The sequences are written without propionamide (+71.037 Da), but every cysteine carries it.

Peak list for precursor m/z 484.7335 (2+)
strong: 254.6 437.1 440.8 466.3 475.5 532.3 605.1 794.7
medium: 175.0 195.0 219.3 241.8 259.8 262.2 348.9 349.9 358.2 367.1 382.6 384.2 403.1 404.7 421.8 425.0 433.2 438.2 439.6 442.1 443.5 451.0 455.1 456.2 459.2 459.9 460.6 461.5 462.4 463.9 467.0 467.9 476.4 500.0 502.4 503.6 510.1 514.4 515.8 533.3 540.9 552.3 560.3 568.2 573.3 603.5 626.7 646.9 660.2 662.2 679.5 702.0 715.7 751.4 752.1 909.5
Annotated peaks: y3+ at 437.1; y3+ isotope at 438.2; p-H2O++ at 475.5; b4-H2O+ at 514.4; b4+ at 532.3; y4+ at 552.3; b5+ at 679.5
Candidates, best first:
* RPYDFDR [fairly confident]
Error: +1.3 ppm | Share of listed intensity explained: 21% | Backbone bonds with an ion: 3 of 6 | From protein: Pitrilysin family protein (Defa_13450, A0ABQ0E868) | Location: 838-844 | Organism: Desulfovibrio falkowii | Neutral mass: 967.452 Da | Residues whose order the peaks leave open: R1-Y3, D6-R7

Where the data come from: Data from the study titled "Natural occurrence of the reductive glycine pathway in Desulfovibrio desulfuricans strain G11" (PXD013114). The sample comes from Desulfovibrio falkowii. Tests whether Desulfovibrio desulfuricans strain G11 fixes CO2 through the reductive glycine pathway. Label-free proteomes of cells grown autotrophically (H2/CO2/sulphate) were compared with cells grown heterotrophically with added acetate (acetate/H2/CO2/sulphate), in biological replicates; only two heterotrophic runs are in this set. Conditions of this sample: strain: G11 (DSM 7057); material: cells; medium: heterotrophic (acetate/H2/CO2/sulphate); time: late exponential phase. Digestion of the proteins employed trypsin. Instrument: LTQ Orbitrap (fragmentation by CID). Fragment tolerance: 0.5 m/z.